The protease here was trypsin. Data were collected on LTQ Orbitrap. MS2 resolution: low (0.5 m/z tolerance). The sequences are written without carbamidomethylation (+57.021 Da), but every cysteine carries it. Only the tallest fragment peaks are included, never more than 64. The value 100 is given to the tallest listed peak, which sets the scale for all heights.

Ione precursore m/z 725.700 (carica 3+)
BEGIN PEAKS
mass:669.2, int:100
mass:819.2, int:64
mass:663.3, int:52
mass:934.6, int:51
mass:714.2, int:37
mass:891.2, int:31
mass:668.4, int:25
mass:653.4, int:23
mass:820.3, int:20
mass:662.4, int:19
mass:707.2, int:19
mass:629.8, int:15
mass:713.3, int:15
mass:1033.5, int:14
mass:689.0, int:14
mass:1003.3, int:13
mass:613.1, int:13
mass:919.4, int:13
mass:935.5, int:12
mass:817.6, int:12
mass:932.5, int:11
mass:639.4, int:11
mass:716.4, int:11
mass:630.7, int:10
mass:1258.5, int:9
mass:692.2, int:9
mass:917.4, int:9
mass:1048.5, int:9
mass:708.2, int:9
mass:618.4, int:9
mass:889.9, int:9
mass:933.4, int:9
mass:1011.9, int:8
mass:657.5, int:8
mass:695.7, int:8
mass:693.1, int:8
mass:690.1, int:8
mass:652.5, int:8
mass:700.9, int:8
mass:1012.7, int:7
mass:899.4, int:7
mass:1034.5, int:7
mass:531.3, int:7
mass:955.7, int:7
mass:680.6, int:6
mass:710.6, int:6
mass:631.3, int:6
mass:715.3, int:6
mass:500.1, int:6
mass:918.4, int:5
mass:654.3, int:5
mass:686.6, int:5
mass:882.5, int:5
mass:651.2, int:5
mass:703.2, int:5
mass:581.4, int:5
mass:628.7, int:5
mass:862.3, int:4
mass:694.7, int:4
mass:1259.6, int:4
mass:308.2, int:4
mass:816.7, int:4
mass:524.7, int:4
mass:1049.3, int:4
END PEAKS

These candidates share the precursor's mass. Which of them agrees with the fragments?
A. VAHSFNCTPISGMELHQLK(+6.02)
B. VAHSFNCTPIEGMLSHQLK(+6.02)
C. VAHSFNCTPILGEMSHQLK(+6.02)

Choice B, VAHSFNCTPIEGMLSHQLK(+6.02). b and y ions that find a matching peak: 16 for A, 21 for B and 19 for C.

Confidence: 99%
Interpreted peaks:
b3: 308.2
y9 2+: 524.7
y4: 531.3
y10 2+: 581.4
y5: 618.4
b11 2+: 628.7
y11 2+: 629.8
b12 2+: 657.5
y17 3+: 669.2
y12 2+: 680.6
y14 2+: 817.6
y15 2+: 891.2
b8-H2O: 899.4
b8: 917.4
b8 M+1: 918.4
y8: 919.4
y16 2+: 934.6
b17 2+: 955.7
y17 2+ or b18-H2O 2+: 1003.3
b18 2+: 1011.9
y9: 1048.5
y9 M+1: 1049.3
y11: 1258.5
y11 M+1: 1259.6